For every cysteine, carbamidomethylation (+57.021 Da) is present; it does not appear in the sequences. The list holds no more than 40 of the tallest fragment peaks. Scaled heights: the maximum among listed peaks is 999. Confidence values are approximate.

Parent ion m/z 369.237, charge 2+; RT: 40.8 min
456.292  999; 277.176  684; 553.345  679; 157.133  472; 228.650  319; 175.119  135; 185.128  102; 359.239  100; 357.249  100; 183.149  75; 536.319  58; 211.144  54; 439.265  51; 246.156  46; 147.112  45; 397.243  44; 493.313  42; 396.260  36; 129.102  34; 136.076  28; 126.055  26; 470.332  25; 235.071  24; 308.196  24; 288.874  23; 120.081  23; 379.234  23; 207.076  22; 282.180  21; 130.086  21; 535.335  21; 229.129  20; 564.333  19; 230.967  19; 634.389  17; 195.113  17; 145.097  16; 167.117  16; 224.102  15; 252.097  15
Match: ALPPIAR
Confidence: 99%
PTMs: none; Molecular formula: C34H60N10O8; Theoretical neutral mass: 736.4596 Da; Backbone bonds with an ion: 5 of 6; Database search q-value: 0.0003; Protein match: Spondin-2 (SPON2, Q9BUD6); Protein positions: 232-238; Protein's organism: Homo sapiens; Measured neutral mass: 736.459 Da
Annotation:
456.292  999 y4; 277.176  684 y5^2; 553.345  679 y5; 157.133  472 a2; 228.650  319 y4^2; 175.119  135 y1; 185.128  102 b2; 359.239  100 y3; 357.249  100 unknown; 183.149  75 internal-LP-CO; 536.319  58 y5-NH3; 211.144  54 internal-LP; 439.265  51 y4-NH3; 246.156  46 y2; 147.112  45 unknown; 397.243  44 unknown; 493.313  42 unknown; 396.260  36 unknown; 129.102  34 unknown; 136.076  28 unknown; 126.055  26 unknown; 470.332  25 unknown; 235.071  24 unknown; 308.196  24 internal-LPP; 288.874  23 unknown; 120.081  23 unknown; 379.234  23 b4; 207.076  22 unknown; 282.180  21 b3; 130.086  21 unknown; 535.335  21 unknown; 229.129  20 y2-NH3; 564.333  19 unknown; 230.967  19 unknown; 634.389  17 unknown; 195.113  17 internal-PP; 145.097  16 unknown; 167.117  16 b2-H2O; 224.102  15 unknown; 252.097  15 unknown

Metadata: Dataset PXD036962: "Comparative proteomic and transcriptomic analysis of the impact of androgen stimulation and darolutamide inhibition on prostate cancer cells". This one is from Homo sapiens. Sample conditions: strain: VCaP; material: prostate cancer cell line. Digestion of the proteins employed trypsin. Peptides were fragmented with HCD and the spectra were recorded on Q Exactive Plus.